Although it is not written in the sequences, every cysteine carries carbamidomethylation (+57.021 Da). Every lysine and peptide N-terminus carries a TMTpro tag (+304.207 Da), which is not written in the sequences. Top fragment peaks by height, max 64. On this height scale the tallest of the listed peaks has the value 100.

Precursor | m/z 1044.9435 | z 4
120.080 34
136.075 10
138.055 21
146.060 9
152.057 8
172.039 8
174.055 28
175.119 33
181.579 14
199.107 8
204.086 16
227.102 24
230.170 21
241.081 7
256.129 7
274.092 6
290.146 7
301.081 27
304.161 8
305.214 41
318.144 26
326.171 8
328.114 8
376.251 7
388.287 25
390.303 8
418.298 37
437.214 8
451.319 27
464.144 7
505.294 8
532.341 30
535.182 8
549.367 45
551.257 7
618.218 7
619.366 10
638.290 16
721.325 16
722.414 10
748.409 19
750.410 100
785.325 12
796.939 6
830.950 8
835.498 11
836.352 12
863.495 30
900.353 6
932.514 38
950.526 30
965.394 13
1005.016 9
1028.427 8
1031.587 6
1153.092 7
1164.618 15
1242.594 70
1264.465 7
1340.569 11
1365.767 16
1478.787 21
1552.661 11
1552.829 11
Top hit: LNWLS[+79.9663]VDFNNWKDWEDDS[+79.9663]DEDM[+15.9949]SNFDR
Estimated probability: 0.90
Modified residues: phosphorylation on S5, phosphorylation on S18 and oxidation on M22 | Theoretical neutral mass: 4175.7419 Da | Precursor mass error: +0.7 ppm | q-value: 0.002 | Taxon: Mus musculus | Precursor neutral mass: 4175.745 Da | Order taken from the database: W3-E20
Explained peaks:
120.080 34 Imm-F
136.075 10 n/a
138.055 21 n/a
146.060 9 n/a
152.057 8 n/a
172.039 8 n/a
174.055 28 n/a
175.119 33 y(1)
181.579 14 n/a
199.107 8 n/a
204.086 16 n/a
227.102 24 n/a
230.170 21 n/a
241.081 7 n/a
256.129 7 n/a
274.092 6 n/a
290.146 7 y(2)
301.081 27 n/a
304.161 8 n/a
305.214 41 whole tag
318.144 26 n/a
326.171 8 n/a
328.114 8 n/a
376.251 7 n/a
388.287 25 n/a
390.303 8 a(1)
418.298 37 b(1)
437.214 8 y(3)
451.319 27 n/a
464.144 7 n/a
505.294 8 n/a
532.341 30 b(2)
535.182 8 n/a
549.367 45 n/a
551.257 7 y(4)
618.218 7 n/a
619.366 10 n/a
638.290 16 y(5)
721.325 16 y(6)-CH4SO
722.414 10 n/a
748.409 19 n/a
750.410 100 n/a
785.325 12 y(6)
796.939 6 n/a
830.950 8 n/a
835.498 11 n/a
836.352 12 y(7)-CH4SO
863.495 30 n/a
900.353 6 y(7)
932.514 38 n/a
950.526 30 n/a
965.394 13 y(8)-CH4SO
1005.016 9 n/a
1028.427 8 n/a
1031.587 6 n/a
1153.092 7 n/a
1164.618 15 n/a
1242.594 70 n/a
1264.465 7 n/a
1340.569 11 n/a
1365.767 16 n/a
1478.787 21 n/a
1552.661 11 n/a
1552.829 11 n/a

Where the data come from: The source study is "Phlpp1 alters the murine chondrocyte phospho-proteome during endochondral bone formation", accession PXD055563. The biological source of the sample is Mus musculus. Experimental condition: material: chondrocytes; extract: phosphopeptide enriched (Fe-NTA); fraction: 10. Protein cleavage by trypsin. Source instrument: Orbitrap Fusion Lumos.